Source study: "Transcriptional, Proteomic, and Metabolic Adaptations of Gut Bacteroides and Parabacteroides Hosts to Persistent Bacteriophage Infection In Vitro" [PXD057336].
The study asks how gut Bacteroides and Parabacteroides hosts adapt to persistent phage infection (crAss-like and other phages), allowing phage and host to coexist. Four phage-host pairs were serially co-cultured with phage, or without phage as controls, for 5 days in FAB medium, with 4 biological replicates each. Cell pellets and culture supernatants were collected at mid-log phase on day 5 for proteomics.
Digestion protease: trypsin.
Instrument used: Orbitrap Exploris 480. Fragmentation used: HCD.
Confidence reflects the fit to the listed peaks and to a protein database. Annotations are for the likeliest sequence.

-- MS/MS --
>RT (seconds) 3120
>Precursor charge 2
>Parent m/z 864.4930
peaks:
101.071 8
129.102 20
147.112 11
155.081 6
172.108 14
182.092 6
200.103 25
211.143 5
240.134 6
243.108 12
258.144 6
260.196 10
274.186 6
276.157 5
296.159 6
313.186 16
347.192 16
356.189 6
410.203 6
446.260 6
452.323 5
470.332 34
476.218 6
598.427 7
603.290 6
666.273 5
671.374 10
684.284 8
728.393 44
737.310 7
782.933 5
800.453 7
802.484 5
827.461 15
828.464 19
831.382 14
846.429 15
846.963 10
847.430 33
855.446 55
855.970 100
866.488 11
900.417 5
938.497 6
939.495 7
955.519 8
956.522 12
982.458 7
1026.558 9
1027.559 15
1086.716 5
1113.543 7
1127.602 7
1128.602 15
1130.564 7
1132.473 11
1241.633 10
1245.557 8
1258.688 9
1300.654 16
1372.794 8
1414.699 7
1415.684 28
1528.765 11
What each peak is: 147.112 is y1, 260.196 is y2, 470.332 is y4, 598.427 is y5, 1372.794 is y12, 800.453 is y14(2+), 243.108 is b2, 356.189 is b3, 1130.564 is b10, 129.102 is y1-H2O, 452.323 is y4-H2O, 900.417 is b8-NH3, 1113.543 is b10-NH3, 1241.633 is b11-NH3, 782.933 is b14-NH3(2+), 101.071 is a1, 855.970 is prec-NH3(2+)
What it could be:
* QNINGDKFNVKPILK | 0.99
Chemical formula: C78H130N22O22 | Share of listed intensity explained: 31% | Bond coverage: 7 of 14 | Measured neutral mass: 1726.971 Da | Order taken from the database: N4-V10, P12-I13
Apparently also in the isolation window: QAIDGDTAQVGPQVAEK [z=2] - 200.103 is b2, 276.157 is y2, 313.186 is b3, 347.192 is y3, 446.260 is y4, 671.374 is y6, 728.393 is y7, 827.461 is y8, 955.519 is y9, 1026.558 is y10, 1127.602 is y11